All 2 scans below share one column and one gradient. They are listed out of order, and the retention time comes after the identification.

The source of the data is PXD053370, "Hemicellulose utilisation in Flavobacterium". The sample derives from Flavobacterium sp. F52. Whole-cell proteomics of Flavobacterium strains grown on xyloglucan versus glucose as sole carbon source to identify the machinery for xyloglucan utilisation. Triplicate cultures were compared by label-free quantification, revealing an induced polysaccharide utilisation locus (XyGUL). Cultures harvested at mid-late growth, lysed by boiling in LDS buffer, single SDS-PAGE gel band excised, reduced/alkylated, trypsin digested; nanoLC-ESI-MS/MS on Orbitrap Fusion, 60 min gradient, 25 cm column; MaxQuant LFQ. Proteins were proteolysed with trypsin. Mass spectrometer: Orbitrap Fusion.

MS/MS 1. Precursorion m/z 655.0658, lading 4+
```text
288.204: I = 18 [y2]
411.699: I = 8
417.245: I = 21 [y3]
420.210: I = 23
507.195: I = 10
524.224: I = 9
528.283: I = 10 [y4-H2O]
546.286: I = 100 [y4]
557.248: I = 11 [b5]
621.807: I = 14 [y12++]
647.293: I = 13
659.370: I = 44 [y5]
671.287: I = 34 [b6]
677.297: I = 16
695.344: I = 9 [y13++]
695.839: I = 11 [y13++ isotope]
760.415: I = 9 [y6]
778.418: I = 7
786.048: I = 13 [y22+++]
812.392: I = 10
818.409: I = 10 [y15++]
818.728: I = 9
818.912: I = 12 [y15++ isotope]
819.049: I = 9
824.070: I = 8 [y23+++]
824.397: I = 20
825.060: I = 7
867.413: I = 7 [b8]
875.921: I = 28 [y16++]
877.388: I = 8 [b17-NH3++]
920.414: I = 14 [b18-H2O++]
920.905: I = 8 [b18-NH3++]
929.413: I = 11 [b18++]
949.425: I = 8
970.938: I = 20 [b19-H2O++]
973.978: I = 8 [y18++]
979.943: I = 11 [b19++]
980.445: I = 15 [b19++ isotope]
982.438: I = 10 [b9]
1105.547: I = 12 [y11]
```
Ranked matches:
  FNTGHNPVDFVFHGGSGSTLEEIR (near certain, 99%)
Retention time: 38.1 min

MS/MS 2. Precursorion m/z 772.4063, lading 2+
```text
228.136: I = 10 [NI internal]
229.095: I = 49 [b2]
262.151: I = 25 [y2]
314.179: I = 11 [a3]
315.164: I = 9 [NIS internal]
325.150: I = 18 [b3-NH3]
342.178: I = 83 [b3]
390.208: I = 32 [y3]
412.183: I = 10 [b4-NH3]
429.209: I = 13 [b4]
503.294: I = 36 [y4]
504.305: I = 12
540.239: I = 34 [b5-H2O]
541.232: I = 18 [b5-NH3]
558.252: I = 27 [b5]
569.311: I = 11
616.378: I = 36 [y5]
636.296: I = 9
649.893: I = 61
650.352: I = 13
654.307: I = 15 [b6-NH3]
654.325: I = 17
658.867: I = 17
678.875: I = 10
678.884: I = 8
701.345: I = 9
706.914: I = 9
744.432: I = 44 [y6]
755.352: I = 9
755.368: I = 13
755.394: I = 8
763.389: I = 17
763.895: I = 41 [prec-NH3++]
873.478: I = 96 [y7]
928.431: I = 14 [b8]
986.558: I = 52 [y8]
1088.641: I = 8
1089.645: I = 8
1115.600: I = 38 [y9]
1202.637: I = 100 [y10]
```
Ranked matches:
  NNISEIEQLLQSR (near certain, 99%)
Retention time: 41.9 min